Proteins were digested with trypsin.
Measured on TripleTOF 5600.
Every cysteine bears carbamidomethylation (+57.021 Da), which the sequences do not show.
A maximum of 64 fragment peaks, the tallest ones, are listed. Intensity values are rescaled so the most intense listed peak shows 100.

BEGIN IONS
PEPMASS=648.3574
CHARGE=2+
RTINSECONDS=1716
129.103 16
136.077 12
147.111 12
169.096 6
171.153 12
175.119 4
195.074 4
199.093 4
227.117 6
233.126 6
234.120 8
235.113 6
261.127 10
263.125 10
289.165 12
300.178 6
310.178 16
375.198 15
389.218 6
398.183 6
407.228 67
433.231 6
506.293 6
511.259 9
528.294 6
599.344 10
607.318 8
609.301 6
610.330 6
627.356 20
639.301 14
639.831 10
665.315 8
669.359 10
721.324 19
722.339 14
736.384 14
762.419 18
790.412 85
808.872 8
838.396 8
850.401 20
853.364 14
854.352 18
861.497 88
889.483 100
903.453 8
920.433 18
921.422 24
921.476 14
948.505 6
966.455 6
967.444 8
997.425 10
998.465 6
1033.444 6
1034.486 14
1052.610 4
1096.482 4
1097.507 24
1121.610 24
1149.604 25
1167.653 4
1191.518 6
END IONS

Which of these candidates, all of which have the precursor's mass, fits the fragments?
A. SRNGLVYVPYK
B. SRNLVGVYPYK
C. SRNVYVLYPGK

Candidate A.

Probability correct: 0.99
Peak annotations: y1+ +K (147.111), y2+ +Y (310.178), y3+ +P (407.228), y4+ +V (506.293), y5+ +Y (669.359), b5+ (528.294), b6+ +V (627.356), b7+ +Y (790.412), b8+ +V (889.483), b10+ +PY (1149.604), y1-H2O+ (129.103), y3-H2O+ (389.218), b2-NH3+ (227.117), b4-NH3+ (398.183), b5-NH3+ (511.259), b6-NH3+ (610.330), a7+ (762.419), a8+ (861.497), a10+ (1121.610), immonium Y (136.077)